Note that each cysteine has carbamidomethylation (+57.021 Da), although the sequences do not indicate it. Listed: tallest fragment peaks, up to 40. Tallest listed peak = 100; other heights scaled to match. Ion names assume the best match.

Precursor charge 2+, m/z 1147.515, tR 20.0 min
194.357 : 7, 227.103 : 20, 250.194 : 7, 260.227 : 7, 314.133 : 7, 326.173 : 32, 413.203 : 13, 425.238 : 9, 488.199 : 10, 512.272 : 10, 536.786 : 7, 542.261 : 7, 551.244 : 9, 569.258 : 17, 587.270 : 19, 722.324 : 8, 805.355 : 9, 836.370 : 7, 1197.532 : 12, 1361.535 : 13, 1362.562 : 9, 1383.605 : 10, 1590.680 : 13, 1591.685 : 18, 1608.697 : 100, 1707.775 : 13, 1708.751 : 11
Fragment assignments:
  722.32 y7
  836.37 y8 +N
  1383.61 y13
  1608.70 y15 +PQ
  1707.78 y16 +V
  488.20 b5
  587.27 b6 +V
  1590.68 y15-H2O
  1591.69 y15-NH3
  569.26 b6-H2O
  227.10 PE internal
  314.13 SPE internal
  326.17 PEV internal
  413.20 SPEV internal
  425.24 PEVV internal
Top hit: SSSPEVVPQETTSENGSSQDTK - strong
Chemical formula: C91H148N26O43
Calculated monoisotopic mass: 2293.0194 Da
Share of listed intensity explained: 74%
Measured neutral mass: 2293.015 Da

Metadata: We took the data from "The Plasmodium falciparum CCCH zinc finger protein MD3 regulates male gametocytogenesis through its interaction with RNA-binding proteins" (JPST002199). Sample details: organism: Plasmodium falciparum. Proteins were proteolysed with trypsin. Note that fragmentation was by HCD.